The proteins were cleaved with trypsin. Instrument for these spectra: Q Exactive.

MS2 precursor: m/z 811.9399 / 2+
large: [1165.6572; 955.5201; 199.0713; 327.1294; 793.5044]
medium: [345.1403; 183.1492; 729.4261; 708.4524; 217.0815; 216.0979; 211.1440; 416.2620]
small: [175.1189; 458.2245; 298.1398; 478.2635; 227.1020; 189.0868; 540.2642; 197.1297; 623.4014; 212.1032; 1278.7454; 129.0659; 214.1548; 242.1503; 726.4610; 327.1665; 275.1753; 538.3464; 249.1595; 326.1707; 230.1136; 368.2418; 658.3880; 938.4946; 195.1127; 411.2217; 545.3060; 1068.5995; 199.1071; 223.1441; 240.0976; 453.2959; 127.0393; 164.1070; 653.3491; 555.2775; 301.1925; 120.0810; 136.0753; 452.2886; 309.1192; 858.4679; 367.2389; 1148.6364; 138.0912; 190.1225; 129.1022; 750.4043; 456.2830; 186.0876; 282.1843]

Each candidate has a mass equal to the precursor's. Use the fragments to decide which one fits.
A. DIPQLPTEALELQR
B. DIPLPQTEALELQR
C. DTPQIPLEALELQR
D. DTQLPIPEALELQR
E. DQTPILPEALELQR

Candidate D: DTQLPIPEALELQR.

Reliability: high, 99%
Peak identities: y1 = 175.12 | y3 = 416.26 | y4 = 545.31 | y5 = 658.39 | y6 = 729.43 | y7 = 858.47 | y8 = 955.52 | y8^2+ = 478.26 | y9 = 1068.60 | y10 = 1165.66 | y11 = 1278.75 | b2 = 217.08 | b3 = 345.14 | b4 = 458.22 | b5 = 555.28 | y8-NH3 = 938.49 | y10-NH3 = 1148.64 | b2-H2O = 199.07 | b3-H2O = 327.13 | a2 = 189.09 | internal LP-CO = 183.15 | internal PE-CO = 199.11 | internal LP = 211.14 | internal TQ-H2O = 212.10 | internal QL-CO = 214.15 | internal PE = 227.10 | internal TQ = 230.11 | internal QL = 242.15 | internal PEA = 298.14 | internal IPEA = 411.22 | internal QLPI = 452.29 | internal PEALE = 540.26 | internal PEALEL = 653.35